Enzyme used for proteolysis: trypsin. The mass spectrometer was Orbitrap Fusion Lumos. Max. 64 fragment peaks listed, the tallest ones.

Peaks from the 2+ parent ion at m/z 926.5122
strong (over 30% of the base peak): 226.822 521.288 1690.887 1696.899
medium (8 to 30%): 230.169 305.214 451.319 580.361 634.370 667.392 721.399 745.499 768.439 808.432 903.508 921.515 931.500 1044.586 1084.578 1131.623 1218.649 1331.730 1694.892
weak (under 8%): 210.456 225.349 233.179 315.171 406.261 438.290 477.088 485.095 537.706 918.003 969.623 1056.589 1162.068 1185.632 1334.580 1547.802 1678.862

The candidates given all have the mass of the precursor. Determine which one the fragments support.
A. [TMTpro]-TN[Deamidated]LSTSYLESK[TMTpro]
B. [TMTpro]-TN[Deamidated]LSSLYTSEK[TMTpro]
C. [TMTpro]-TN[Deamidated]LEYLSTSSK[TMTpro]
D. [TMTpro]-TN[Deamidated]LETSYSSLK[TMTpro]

B - [TMTpro]-TN[Deamidated]LSSLYTSEK[TMTpro]. b and y ions matched in the spectrum: 10 for A, 17 for B, 6 for C and 6 for D.

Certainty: secure
Interpreted peaks:
305.214  cleaved tag
406.261  b1
451.319  y1
521.288  b2
580.361  y2
634.370  b3
667.392  y3
721.399  b4
768.439  y4
808.432  b5
903.508  b6-H2O
918.003  parent-NH3^2+
921.515  b6
931.500  y5
1044.586  y6
1056.589  a7
1084.578  b7
1131.623  y7
1185.632  b8
1218.649  y8
1331.730  y9